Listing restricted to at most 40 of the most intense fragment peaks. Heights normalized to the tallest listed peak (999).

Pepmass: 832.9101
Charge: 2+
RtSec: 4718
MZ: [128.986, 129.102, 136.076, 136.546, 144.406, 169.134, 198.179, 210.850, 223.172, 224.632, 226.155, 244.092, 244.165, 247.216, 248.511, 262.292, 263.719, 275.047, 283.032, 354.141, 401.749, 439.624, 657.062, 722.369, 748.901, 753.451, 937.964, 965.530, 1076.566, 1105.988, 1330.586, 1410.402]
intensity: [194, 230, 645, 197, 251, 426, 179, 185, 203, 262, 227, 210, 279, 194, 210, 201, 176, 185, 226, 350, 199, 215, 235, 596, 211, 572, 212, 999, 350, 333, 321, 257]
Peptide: ENQEAQPDPLGELPK
Match confidence: highly likely
Alternatives: n/a
Modifications: none
Formula: C71H113N19O27
Error: +0.2 ppm
Share of listed intensity explained: 34%
Bonds covered: 4 of 14
Source protein: La ribonucleoprotein 1B (larp1b, A0A671XEP1)
Protein positions: 202-216
Protein's organism: Sparus aurata
Measured neutral mass: 1663.806 Da
Peak labels: y2 at 244.165; y7 at 753.451; y9 at 965.530; b2 at 244.092; y1-H2O at 129.102; y2-H2O at 226.155; y10-NH3 at 1076.566; b3-H2O at 354.141

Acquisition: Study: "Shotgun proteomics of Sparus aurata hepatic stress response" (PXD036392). Organism: Sparus aurata. Experimental condition: material: liver; trial: overcrowding; time: 54 days. The proteins had been digested by trypsin. Source instrument: Q Exactive.